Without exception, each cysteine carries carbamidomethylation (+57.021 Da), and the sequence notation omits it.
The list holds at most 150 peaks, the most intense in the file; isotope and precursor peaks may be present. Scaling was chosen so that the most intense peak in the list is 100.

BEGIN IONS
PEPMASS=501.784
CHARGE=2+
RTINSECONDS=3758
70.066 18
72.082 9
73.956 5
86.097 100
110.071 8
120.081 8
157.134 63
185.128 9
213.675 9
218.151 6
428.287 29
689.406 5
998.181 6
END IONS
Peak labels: 70.07 (Imm-P); 86.10 (Imm-L/I); 120.08 (Imm-F); 157.13 (a(2)); 185.13 (b(2)); 218.15 (y(2)); 428.29 (y(4)); 689.41 (y(6))
First choice: ALENFPIAK - 0.99
PTMs: none | Calculated mass: 1001.5546 Da | Bond coverage: 4 of 8 | Measured neutral mass: 1001.553 Da | Stretches of unproven order: A1-L2, N4-F5, P6-I7, A8-K9

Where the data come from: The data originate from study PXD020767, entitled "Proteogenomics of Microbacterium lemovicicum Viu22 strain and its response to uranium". Sample source (organism): Microbacterium sp. LEw-1055. Conditions of this sample: strain: Viu22. The protease here was trypsin. Instrument = Q Exactive HF.